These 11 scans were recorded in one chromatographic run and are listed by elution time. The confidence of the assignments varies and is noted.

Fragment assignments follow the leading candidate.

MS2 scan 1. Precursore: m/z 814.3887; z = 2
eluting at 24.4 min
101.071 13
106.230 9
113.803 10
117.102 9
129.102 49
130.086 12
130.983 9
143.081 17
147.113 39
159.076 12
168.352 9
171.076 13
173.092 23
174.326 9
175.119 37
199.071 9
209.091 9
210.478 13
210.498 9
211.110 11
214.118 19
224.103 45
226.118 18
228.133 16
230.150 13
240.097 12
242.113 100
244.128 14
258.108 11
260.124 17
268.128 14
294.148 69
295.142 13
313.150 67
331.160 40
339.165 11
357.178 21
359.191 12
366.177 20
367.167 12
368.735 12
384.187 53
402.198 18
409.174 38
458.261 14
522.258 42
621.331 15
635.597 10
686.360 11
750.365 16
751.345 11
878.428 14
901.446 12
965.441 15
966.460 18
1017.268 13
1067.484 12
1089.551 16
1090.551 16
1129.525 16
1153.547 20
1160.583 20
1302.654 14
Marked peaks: 147.113 = y1, 294.148 = y2, 409.174 = y3, 522.258 = y4, 621.331 = y5, 750.365 = y6, 878.428 = y8, 1153.547 = y11, 159.076 = b2, 260.124 = b3, 331.160 = b4, 402.198 = b5, 129.102 = y1-H2O, 130.086 = y1-NH3, 230.150 = y2-CH4SO, 458.261 = y4-CH4SO, 1160.583 = y12-CH4SO, 1302.654 = y14-CH4SO, 242.113 = b3-H2O, 313.150 = b4-H2O, 384.187 = b5-H2O, 143.081 = int. AA, 173.092 = int. TA, 214.118 = int. AAA, 226.118 = int. TAA-H2O, 240.097 = int. GAE-H2O, 244.128 = int. TAA, 258.108 = int. GAE, 357.178 = int. GAEV
Best candidate: ASTAAASTSGAEVLDM[Oxidation]K as its M+2 isotope
Probability: 99%

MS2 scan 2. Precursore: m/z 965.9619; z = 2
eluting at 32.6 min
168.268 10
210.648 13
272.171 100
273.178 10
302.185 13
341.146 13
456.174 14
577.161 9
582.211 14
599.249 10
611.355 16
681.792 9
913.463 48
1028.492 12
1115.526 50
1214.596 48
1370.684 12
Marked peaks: 272.171 = y2, 611.355 = y5, 913.463 = y9, 1028.492 = y10, 1115.526 = y11, 1214.596 = y12, 1370.684 = y14, 341.146 = b3-NH3, 456.174 = b4-NH3
Best candidate: QTQDSGVVSDGTGSPLEPR as its M+1 isotope
Probability: 90%

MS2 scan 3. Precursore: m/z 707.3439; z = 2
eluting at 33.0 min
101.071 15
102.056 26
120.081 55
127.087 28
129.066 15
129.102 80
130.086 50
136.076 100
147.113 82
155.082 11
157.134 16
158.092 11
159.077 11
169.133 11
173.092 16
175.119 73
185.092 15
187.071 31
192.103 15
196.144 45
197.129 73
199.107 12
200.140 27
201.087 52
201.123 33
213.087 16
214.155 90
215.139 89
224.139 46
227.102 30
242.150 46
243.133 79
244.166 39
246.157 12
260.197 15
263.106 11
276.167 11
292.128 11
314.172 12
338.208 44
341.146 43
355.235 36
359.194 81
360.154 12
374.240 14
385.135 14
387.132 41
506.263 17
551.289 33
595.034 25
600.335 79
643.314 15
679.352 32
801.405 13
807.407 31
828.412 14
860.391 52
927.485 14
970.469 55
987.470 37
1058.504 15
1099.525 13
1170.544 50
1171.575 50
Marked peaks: 175.119 = y1, 276.167 = y2, 551.289 = y4, 679.352 = y5, 807.407 = y6, 970.469 = y7, 1099.525 = y8, 1170.544 = y9, 243.133 = b2, 314.172 = b3, 158.092 = y1-NH3, 215.139 = a2, 101.071 = immonium Q, 102.056 = immonium E, 120.081 = immonium F, 136.076 = immonium Y
Best candidate: LEAEYQQFQTR as its M+1 isotope
Probability: 99%

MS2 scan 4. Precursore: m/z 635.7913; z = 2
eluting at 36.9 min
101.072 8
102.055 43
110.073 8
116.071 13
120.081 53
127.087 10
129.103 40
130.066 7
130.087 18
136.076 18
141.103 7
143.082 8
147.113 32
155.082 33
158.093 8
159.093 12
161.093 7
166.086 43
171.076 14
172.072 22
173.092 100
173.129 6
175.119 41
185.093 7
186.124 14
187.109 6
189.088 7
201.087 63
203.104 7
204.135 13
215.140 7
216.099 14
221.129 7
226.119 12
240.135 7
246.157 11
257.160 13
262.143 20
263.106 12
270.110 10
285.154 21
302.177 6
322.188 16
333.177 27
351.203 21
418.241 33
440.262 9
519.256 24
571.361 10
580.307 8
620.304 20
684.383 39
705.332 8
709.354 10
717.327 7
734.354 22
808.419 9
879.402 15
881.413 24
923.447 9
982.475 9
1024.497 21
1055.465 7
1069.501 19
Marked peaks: 147.113 = y1, 262.143 = y2, 333.177 = y3, 519.256 = y4, 620.304 = y5, 734.354 = y6, 881.413 = y7, 982.475 = y8, 1069.501 = y9, 201.087 = b2, 129.103 = y1-H2O, 130.087 = y1-NH3, 717.327 = y6-NH3, 270.110 = b3-H2O, 173.092 = a2, 102.055 = immonium E, 120.081 = immonium F, 159.093 = immonium W
Best candidate: AESTFNTWADK as its M+1 isotope
Probability: 99%

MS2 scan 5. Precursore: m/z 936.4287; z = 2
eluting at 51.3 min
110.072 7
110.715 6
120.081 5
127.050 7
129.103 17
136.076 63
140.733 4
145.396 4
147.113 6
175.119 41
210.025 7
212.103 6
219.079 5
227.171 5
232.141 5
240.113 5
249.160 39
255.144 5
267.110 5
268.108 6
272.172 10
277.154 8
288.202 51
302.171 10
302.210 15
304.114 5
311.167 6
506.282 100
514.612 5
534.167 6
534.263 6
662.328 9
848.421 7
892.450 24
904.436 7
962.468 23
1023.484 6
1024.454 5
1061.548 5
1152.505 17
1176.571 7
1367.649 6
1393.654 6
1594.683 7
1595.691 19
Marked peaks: 175.119 = y1, 288.202 = y2, 534.263 = y4, 662.328 = y5, 848.421 = y7, 962.468 = y8, 1061.548 = y9, 1176.571 = y10, 1594.683 = y14, 277.154 = b2, 249.160 = a2, 304.114 = int. SDT, 136.076 = immonium Y, 1595.691 = y14 M+1
Best candidate: IYSDTDDVNSVQMDIR as its M+1 isotope
Probability: 99%

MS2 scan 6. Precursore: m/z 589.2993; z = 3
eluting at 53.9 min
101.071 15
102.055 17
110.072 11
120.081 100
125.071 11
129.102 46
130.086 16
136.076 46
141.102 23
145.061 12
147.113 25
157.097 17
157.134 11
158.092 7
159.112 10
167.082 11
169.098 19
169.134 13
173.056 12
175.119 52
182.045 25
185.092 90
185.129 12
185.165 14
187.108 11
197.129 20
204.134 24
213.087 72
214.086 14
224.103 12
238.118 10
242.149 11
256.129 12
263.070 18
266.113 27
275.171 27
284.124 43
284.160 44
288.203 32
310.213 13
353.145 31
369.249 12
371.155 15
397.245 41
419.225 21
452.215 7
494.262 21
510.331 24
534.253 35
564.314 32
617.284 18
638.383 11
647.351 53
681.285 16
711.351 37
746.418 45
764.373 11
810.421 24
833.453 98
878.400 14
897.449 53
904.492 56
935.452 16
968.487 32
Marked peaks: 147.113 = y1, 204.134 = y2, 275.171 = y3, 185.092 = b2, 284.160 = b3, 397.245 = b4, 510.331 = b5, 638.383 = b6, 129.102 = y1-H2O, 130.086 = y1-NH3, 187.108 = y2-NH3, 878.400 = y10-CH4SO, 167.082 = b2-H2O, 157.097 = a2, 369.249 = a4, 310.213 = int. PVI, 101.071 = immonium Q, 120.081 = immonium F
Best candidate: SPVIIQVSN[Deamidated]GGGSFM[Oxidation]AGK
Probability: 85%
Lower-ranked matches: none of these [15%]

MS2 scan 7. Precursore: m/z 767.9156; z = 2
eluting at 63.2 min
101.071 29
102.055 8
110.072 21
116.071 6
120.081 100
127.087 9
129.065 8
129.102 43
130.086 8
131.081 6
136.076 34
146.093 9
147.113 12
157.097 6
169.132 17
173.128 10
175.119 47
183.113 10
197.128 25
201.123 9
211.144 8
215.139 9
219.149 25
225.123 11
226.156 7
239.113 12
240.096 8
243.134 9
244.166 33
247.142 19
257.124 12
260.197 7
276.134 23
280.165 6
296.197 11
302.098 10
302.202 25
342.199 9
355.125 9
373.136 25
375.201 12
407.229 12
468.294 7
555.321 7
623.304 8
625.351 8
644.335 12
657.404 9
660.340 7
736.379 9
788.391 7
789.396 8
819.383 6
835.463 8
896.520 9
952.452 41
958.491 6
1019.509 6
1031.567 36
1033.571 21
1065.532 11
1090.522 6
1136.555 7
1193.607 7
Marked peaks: 147.113 = y1, 244.166 = y2, 407.229 = y3, 623.304 = y5, 736.379 = y6, 835.463 = y7, 1031.567 = y9, 247.142 = b2, 375.201 = b3, 129.102 = y1-H2O, 130.086 = y1-NH3, 226.156 = y2-H2O, 219.149 = a2, 296.197 = int. PVV, 625.351 = int. PVVLTD, 101.071 = immonium Q, 120.081 = immonium F, 136.076 = immonium Y
Best candidate: VFQQPVVLTDYPK as its M+1 isotope
Probability: 80%
Lower-ranked matches: VFQQ[Deamidated]PVVLTDYPK [15%]
Deamidation and a 13C precursor both add about 1 Da.

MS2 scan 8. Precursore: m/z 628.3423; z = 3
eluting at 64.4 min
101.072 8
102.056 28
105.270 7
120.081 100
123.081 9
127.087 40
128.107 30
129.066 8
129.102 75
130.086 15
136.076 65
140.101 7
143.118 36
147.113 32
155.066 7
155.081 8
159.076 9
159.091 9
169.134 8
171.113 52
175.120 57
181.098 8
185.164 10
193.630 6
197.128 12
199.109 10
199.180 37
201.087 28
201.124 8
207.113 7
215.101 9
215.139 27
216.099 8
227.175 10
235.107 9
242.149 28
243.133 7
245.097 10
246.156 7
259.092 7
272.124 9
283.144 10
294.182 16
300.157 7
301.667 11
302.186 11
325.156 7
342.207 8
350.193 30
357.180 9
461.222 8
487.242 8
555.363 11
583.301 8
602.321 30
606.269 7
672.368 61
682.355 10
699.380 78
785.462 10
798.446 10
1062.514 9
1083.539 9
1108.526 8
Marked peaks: 175.120 = y1, 602.321 = y6, 301.667 = y6++, 699.380 = y7, 350.193 = y7++, 798.446 = y8, 227.175 = b2, 342.207 = b3, 682.355 = y7-NH3, 199.180 = a2, 294.182 = int. VPP
Best candidate: LIDVNTPM[Oxidation]AIVPPTATGR as its M+1 isotope
Probability: 80%
Lower-ranked matches: none of these [20%]

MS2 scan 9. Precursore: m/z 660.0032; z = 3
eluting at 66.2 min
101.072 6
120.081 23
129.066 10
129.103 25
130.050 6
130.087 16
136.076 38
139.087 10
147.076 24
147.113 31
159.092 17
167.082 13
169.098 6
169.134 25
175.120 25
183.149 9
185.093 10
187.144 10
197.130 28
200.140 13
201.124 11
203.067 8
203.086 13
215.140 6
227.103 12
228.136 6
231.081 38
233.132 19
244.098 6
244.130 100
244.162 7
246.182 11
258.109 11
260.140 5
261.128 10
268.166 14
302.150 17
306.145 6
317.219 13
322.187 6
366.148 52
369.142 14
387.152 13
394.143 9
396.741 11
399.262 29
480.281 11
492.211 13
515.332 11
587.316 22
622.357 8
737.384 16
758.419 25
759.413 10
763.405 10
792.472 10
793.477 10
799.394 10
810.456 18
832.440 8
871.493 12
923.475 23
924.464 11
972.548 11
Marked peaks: 175.120 = y1, 515.332 = y4, 758.419 = y6, 871.493 = y7, 972.548 = y8, 203.067 = b2, 387.152 = b4-H2O, 101.072 = immonium Q
Best candidate: DSTTIVSDGQTLNEINIR as its M+2 isotope
Probability: 90%

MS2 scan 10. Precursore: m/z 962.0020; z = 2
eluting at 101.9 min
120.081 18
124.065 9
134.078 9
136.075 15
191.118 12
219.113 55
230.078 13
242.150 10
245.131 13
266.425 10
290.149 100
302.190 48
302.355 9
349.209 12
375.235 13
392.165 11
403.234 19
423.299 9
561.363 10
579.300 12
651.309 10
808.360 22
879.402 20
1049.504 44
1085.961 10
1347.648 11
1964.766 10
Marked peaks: 349.209 = y3, 579.300 = y5, 808.360 = y8, 879.402 = y9, 1049.504 = y11, 219.113 = b2, 290.149 = b3, 403.234 = b4, 191.118 = a2, 375.235 = a4, 230.078 = int. GGD, 242.150 = int. LQ, 120.081 = immonium F
Best candidate: AFAILQDIGLAGGDETTTK as its M+2 isotope
Probability: 90%

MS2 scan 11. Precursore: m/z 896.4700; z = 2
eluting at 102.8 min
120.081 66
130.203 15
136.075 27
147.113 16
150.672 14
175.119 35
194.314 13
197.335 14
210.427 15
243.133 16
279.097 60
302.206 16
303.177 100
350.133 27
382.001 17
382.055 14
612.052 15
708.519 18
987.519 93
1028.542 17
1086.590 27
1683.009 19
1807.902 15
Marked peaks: 175.119 = y1, 303.177 = y2, 987.519 = y10, 1086.590 = y11, 279.097 = b2, 350.133 = b3, 243.133 = int. IE, 136.075 = immonium Y
Best candidate: DYAIELVGAGLATVDQR as its M+1 isotope
Probability: 90%

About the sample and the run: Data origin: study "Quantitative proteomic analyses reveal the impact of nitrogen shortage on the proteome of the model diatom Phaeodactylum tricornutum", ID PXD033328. Organism: Phaeodactylum tricornutum. Sample details: strain: Pt1 CCMP2561; material: cells; time: 7 days. Enzymatic digestion was performed using trypsin. Recorded with HCD fragmentation (instrument: Q Exactive HF).